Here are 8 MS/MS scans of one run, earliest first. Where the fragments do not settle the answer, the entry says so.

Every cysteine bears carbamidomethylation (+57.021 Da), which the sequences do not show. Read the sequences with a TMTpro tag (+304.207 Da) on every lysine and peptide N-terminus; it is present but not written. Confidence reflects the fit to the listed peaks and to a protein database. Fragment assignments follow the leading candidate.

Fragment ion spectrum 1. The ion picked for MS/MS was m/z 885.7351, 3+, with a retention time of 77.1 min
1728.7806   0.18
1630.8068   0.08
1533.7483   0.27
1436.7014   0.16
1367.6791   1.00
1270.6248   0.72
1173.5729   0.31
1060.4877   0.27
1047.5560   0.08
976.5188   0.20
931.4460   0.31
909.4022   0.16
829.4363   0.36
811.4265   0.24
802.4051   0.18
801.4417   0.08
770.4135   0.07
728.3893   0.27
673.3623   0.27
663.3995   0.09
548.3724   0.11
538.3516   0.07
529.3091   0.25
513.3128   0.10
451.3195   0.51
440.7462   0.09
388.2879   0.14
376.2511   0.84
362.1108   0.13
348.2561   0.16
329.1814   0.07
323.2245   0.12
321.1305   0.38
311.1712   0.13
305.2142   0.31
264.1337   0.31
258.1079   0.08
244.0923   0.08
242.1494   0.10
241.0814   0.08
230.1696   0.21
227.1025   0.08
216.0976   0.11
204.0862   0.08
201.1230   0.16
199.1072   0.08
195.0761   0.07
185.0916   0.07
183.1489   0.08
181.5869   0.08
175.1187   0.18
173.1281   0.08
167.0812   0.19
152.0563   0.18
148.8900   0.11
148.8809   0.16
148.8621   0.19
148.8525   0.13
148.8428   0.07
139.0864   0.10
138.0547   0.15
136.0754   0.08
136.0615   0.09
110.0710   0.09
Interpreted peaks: 167.0812 internal-SP-18, 173.1281 internal-LS-28, 175.1187 y1, 185.0916 internal-SP, 199.1072 internal-TP, 201.1230 internal-LS, 305.2142 cleaved tag, 348.2561 a1, 362.1108 internal-PPS(ph), 376.2511 b1, 529.3091 y5, 673.3623 y7, 728.3893 b5-98, 802.4051 y8, 829.4363 b6-98, 909.4022 b6-18, 931.4460 y9, 1060.4877 y10, 1173.5729 y11, 1270.6248 y12, 1367.6791 y13, 1436.7014 y14-98, 1533.7483 y15-98, 1630.8068 y16-98, 1728.7806 y16
Peptide matches:
* APS(ph)GETPPS(ph)PPLEEEGSPGLSR (confidence 90%)
* APSGET(ph)PPS(ph)PPLEEEGSPGLSR (confidence 10%)

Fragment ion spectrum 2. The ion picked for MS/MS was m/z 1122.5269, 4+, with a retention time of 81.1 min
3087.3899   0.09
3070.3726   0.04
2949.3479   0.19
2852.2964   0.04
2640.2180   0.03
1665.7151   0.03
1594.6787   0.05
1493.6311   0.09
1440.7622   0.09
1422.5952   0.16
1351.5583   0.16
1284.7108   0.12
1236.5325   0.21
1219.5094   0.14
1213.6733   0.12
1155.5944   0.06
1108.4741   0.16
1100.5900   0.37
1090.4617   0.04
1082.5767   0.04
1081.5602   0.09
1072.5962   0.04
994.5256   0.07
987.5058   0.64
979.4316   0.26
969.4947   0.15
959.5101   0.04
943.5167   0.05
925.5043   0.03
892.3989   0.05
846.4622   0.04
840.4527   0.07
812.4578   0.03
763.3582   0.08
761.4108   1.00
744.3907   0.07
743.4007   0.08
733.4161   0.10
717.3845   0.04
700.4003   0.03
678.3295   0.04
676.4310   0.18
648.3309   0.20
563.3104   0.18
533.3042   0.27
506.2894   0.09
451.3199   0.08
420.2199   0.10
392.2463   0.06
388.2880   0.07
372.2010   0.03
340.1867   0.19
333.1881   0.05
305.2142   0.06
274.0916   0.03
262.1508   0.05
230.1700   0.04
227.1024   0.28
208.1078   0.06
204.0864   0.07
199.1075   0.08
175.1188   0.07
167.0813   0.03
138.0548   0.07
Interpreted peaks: 175.1188 y1, 199.1075 internal-PT, 227.1024 internal-PE, 262.1508 y2, 305.2142 cleaved tag, 333.1881 y3, 340.1867 internal-PEL, 392.2463 b1, 420.2199 y4, 506.2894 b2, 533.3042 y5, 563.3104 b3, 648.3309 y6, 733.4161 a5, 743.4007 b5-18, 744.3907 b5-17, 761.4108 b5, 763.3582 y7, 840.4527 b6-18, 846.4622 internal-PDNKS, 892.3989 y8, 943.5167 internal-PPDNKS, 959.5101 a7, 969.4947 b7-18, 979.4316 y9, 987.5058 b7, 1072.5962 a8, 1082.5767 b8-18, 1090.4617 y10-18, 1100.5900 b8, 1108.4741 y10, 1213.6733 b9, 1219.5094 y11-17, 1236.5325 y11, 1284.7108 b10, 1351.5583 y12, 1422.5952 y13, 1440.7622 b12-98, 1493.6311 y14, 1594.6787 y15, 1665.7151 y16, 2640.2180 y22, 2852.2964 y24, 2949.3479 y25
Peptide matches:
* SNGPTPELLASS(ph)PPDNKSPDEATAADQESEDDLSASR (confidence 80%)
* SNGPTPELLAS(ph)SPPDNKSPDEATAADQESEDDLSASR (confidence 15%)

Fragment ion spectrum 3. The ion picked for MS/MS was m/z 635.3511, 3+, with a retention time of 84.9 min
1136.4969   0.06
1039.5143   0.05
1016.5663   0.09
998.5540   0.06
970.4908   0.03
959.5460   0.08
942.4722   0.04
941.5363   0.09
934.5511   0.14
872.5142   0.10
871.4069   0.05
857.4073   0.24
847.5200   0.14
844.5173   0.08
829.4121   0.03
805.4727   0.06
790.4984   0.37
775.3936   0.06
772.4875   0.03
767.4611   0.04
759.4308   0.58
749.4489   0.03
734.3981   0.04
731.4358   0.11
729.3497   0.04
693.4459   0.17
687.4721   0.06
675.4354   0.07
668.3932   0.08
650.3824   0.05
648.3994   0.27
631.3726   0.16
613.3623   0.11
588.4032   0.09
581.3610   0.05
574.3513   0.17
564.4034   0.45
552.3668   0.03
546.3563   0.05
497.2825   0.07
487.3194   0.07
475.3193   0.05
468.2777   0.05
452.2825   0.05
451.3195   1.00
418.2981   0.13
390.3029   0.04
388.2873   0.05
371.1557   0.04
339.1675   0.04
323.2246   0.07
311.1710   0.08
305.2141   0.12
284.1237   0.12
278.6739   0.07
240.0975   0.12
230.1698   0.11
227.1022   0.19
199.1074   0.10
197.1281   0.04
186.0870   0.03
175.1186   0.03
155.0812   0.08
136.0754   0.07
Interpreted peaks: 155.0812 internal-GP, 186.0870 internal-GQ, 199.1074 internal-PE-28, 227.1022 internal-PE, 284.1237 internal-GPE, 305.2141 cleaved tag, 371.1557 internal-SGPE, 390.3029 a1, 418.2981 b1, 451.3195 y1, 487.3194 b2-98, 564.4034 y2, 574.3513 b3-98, 631.3726 b4-98, 675.4354 y3-18, 693.4459 y3, 729.3497 b4, 759.4308 b5-98, 772.4875 y4-18, 790.4984 y4, 829.4121 a5, 847.5200 y5, 857.4073 b5, 872.5142 b6-98, 934.5511 y6, 959.5460 b7-98, 970.4908 b6, 1016.5663 b8-98, 1039.5143 b7-18
Peptide matches:
* LS(ph)SGQISGPEIK (confidence 70%)
* LSS(ph)GQISGPEIK (confidence 30%)

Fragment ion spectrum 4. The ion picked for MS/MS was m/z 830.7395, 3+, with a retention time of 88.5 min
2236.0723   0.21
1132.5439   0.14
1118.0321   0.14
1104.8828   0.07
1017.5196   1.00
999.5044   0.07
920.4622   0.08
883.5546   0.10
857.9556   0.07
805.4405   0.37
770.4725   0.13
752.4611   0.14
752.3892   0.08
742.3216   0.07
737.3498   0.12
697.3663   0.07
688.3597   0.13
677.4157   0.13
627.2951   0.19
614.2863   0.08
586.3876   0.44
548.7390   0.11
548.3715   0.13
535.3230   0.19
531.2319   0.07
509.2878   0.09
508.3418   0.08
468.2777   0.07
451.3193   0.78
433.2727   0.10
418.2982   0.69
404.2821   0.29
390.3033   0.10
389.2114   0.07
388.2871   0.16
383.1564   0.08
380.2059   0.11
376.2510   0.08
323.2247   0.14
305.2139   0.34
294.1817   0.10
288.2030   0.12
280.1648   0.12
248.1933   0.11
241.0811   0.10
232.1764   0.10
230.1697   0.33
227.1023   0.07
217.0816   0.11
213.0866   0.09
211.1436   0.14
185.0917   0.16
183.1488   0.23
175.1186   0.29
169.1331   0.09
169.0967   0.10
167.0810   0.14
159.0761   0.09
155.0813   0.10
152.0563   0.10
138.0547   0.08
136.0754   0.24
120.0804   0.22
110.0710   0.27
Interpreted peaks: 175.1186 y1, 288.2030 y2, 294.1817 b3-98^2, 305.2139 cleaved tag, 380.2059 b5-98^2, 614.2863 b9-18^2, 688.3597 b11-98^2, 737.3498 b11^2, 805.4405 y7, 920.4622 y8, 999.5044 y9-18, 1017.5196 y9, 1132.5439 y10
Peptide matches:
* RGS(ph)GDTSSLIDPDTSLSELR (confidence 65%)
* RGSGDTSS(ph)LIDPDTSLSELR (confidence 5%)
* RGSGDTS(ph)SLIDPDTSLSELR (confidence 5%)
* RGSGDT(ph)SSLIDPDTSLSELR (confidence 5%)

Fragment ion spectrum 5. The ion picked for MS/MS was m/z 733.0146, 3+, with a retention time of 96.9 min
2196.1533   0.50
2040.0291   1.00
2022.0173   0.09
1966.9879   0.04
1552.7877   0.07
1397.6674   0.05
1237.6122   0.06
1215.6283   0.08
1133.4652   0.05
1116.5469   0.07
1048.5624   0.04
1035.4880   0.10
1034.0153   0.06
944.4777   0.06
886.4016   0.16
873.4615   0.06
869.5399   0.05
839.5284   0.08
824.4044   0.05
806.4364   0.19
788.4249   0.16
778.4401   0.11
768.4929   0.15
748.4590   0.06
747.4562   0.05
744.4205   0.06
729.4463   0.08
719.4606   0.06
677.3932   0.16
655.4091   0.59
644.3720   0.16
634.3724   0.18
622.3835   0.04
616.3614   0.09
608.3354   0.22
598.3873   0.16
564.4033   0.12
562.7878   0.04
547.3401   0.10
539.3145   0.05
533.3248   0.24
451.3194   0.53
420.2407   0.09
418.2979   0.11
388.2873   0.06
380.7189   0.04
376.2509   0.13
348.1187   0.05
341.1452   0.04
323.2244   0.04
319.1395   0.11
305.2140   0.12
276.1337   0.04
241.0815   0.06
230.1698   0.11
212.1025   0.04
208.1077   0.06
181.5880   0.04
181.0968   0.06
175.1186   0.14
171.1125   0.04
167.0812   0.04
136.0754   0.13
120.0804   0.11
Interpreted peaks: 120.0804 imm(F), 136.0754 imm(Y), 305.2140 cleaved tag, 376.2509 b1, 451.3194 y1, 539.3145 b2, 598.3873 y2, 608.3354 b3-98, 655.4091 y3, 768.4929 y4, 806.4364 b5-98, 869.5399 y5, 886.4016 b5-18, 1133.4652 b7-98
Peptide matches:
* AYS(ph)PTCS(ph)PTLGFK (confidence 95%)

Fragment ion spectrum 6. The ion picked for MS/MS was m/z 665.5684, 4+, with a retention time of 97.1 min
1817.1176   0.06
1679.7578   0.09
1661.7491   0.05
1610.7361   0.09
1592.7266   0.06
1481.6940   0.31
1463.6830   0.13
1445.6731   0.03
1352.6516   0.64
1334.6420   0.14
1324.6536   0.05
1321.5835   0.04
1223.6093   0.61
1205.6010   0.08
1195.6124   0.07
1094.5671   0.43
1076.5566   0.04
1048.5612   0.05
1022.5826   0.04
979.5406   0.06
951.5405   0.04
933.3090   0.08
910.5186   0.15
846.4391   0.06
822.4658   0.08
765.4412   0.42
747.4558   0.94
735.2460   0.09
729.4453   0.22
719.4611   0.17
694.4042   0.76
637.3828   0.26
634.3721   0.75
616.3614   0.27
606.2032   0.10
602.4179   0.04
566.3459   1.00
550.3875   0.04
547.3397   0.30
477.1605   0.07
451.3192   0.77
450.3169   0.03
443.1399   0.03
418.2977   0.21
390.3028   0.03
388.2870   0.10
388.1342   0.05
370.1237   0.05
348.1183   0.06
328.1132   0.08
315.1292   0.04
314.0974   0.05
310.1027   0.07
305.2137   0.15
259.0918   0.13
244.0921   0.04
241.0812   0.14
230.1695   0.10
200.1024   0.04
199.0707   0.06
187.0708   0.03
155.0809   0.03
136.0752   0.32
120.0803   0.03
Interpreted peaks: 136.0752 imm(Y), 187.0708 internal-AD, 200.1024 internal-AGA, 241.0812 internal-EE-18, 244.0921 internal-GAD, 259.0918 internal-EE, 305.2137 cleaved tag, 315.1292 internal-AGAD, 370.1237 internal-EEE-18, 388.1342 internal-EEE, 390.3028 a1, 418.2977 b1, 451.3192 y1, 547.3397 b2, 566.3459 y2, 616.3614 b3-18, 634.3721 b3, 637.3828 y3, 694.4042 y4, 719.4611 a4, 729.4453 b4-18, 747.4558 b4, 765.4412 y5, 910.5186 b5, 951.5405 y7, 979.5406 b6-98, 1094.5671 b7-98, 1223.6093 b8-98, 1321.5835 b8, 1352.6516 b9-98, 1481.6940 b10-98, 1610.7361 b11-98
Peptide matches:
* LESLYS(ph)DEEEESVAGADK (confidence 99%)

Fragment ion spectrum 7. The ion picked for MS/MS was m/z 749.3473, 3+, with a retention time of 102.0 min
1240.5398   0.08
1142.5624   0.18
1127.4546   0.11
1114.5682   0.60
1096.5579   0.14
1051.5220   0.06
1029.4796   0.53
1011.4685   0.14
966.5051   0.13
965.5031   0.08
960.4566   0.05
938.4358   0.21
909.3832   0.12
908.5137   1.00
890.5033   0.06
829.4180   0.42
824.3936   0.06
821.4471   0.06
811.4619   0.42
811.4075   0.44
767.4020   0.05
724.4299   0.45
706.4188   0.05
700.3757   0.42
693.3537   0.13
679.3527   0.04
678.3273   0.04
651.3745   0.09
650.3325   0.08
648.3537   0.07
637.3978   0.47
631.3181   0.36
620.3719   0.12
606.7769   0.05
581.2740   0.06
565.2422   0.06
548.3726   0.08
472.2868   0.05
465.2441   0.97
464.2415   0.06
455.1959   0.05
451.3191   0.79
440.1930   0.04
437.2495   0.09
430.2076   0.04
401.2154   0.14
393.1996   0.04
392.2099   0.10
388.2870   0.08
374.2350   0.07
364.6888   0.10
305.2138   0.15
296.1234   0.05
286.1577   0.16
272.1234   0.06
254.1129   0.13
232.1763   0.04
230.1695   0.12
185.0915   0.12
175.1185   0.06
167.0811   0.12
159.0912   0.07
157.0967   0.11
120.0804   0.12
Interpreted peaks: 157.0967 internal-PS-28, 159.0912 imm(W), 167.0811 internal-PS-18, 185.0915 internal-PS, 254.1129 internal-PSS-18, 272.1234 internal-PSS, 305.2138 cleaved tag, 437.2495 a1, 451.3191 y1, 465.2441 b1, 620.3719 y2-17, 631.3181 b3-98, 637.3978 y2, 706.4188 y3-18, 724.4299 y3, 811.4619 y4, 829.4180 b5-98, 890.5033 y5-18, 908.5137 y5, 909.3832 b5-18, 960.4566 b6-98, 1127.4546 b7-98, 1240.5398 b8-98
Peptide matches:
* CPS(ph)PTMS(ph)LPSSWK (confidence 95%)

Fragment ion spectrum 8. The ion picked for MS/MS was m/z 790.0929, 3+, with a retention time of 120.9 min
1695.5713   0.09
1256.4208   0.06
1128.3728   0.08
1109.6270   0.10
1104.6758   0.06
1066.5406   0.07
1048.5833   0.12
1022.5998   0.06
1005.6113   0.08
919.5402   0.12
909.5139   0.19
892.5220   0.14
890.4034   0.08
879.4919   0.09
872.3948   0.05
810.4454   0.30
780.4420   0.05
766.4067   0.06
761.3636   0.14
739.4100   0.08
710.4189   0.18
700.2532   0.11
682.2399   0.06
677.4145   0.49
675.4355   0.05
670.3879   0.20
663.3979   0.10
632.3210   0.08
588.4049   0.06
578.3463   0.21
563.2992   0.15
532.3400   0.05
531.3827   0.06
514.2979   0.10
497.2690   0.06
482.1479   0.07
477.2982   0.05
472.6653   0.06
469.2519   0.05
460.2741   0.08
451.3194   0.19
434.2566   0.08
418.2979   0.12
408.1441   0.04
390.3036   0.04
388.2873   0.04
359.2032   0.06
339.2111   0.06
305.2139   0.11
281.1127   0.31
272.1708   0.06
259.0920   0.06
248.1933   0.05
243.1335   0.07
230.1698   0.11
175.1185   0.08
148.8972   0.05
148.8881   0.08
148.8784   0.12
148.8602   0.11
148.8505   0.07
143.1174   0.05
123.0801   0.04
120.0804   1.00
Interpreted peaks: 175.1185 y1, 272.1708 y2, 305.2139 cleaved tag, 359.2032 y3, 578.3463 b3, 670.3879 y6, 677.4145 b4, 739.4100 y7-98, 810.4454 y8-98, 890.4034 y8-18, 909.5139 y9-98, 919.5402 b6, 1022.5998 y10-98, 1048.5833 b7, 1109.6270 y11-98
Peptide matches:
* SSVVIEELSLVAS(ph)PTLSPR (confidence 99%)

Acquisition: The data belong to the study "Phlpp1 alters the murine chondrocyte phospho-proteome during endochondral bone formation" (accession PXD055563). Species of origin: Mus musculus. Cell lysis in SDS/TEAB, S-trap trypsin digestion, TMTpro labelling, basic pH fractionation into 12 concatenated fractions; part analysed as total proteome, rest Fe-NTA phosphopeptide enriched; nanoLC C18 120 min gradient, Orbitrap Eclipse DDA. Digestion: trypsin.